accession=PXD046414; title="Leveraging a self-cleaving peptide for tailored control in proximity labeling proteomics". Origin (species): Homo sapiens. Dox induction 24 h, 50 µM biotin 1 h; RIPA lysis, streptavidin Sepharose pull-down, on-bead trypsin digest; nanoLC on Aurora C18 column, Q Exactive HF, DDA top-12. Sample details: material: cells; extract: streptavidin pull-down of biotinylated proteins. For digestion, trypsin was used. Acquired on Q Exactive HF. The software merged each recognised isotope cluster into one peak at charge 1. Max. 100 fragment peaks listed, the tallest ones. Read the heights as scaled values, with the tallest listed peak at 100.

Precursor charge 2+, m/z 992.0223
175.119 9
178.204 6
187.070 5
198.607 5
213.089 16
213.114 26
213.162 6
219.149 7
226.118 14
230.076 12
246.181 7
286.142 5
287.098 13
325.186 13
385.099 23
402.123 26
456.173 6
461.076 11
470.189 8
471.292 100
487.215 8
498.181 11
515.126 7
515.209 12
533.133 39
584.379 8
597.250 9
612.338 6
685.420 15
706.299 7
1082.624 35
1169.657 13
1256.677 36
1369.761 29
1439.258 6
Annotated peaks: y2 at 246.181 | y4 at 471.292 | y5 at 584.379 | y6 at 685.420 | y10 at 1082.624 | y11 at 1169.657 | y12 at 1256.677 | y13 at 1369.761 | b2 at 230.076 | b3 at 287.098 | b4 at 402.123 | b5 at 515.209 | b4-17 at 385.099 | b5-17 at 498.181 | b6-17 at 597.250 | a5 at 487.215 | internal-PQ at 226.118 | internal-GDL at 286.142 | internal-PQV at 325.186 | internal-PSNVTL at 612.338
Candidate sequences:
#1 DNGDLVLSSPSNVTLPQVK (very high, 99%)
Molecular formula: C85H143N23O31
Calculated monoisotopic mass: 1982.0320 Da
Bonds covered: 12 of 18
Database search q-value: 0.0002
Organism: Homo sapiens
Order not fixed by the main ion series: D1-N2, P10-V13, P16-Q17, V18-K19